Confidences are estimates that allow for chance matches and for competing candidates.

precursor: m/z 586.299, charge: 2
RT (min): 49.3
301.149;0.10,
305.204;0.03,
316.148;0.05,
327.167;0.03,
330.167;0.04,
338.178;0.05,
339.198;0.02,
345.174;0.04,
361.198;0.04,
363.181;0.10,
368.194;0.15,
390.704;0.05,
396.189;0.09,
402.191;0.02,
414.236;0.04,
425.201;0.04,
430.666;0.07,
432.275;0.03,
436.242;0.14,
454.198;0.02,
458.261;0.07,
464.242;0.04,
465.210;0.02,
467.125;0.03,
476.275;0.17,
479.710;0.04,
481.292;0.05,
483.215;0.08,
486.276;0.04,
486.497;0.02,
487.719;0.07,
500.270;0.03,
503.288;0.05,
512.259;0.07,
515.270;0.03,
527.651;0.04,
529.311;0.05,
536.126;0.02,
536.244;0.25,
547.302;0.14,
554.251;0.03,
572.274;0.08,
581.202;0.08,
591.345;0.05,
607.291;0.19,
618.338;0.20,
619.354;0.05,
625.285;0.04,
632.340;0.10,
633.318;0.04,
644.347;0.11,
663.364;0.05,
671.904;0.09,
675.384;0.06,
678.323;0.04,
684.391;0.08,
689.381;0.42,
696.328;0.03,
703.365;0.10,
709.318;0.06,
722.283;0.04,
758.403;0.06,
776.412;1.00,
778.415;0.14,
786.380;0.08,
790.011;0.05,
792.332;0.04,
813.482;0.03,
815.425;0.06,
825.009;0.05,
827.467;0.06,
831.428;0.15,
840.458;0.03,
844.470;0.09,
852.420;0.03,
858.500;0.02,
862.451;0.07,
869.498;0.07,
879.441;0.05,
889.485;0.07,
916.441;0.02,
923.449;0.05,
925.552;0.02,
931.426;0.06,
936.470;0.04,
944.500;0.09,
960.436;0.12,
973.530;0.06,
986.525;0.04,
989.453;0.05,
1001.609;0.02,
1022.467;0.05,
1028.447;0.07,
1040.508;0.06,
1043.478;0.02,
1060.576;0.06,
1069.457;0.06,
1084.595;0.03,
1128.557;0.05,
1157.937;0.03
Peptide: (pyro)-QGGGLSAAALTDK 99%
Chemical formula: C49H82N14O19; Theoretical neutral mass: 1170.5881 Da; Bonds covered: 8 of 12; Neutral mass: 1170.583 Da; Order not fixed by the main ion series: T11-K13
Marked peaks: 301.149 = int(SAAA), 345.174 = y3-H2O, 363.181 = y3, 396.189 = b5, 436.242 = y9-H2O++, 458.261 = y4-H2O, 465.210 = b6-H2O, 476.275 = y4, 483.215 = b6, 536.244 = b7-H2O, 547.302 = y5, 554.251 = b7, 607.291 = b8-H2O, 618.338 = y6, 625.285 = b8, 678.323 = b9-H2O, 689.381 = y7, 696.328 = b9, 758.403 = y8-H2O, 776.412 = y8, 889.485 = y9, 986.525 = y11-NH3, 1060.576 = y12

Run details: The digesting enzyme was trypsin. Instrument = timsTOF Pro.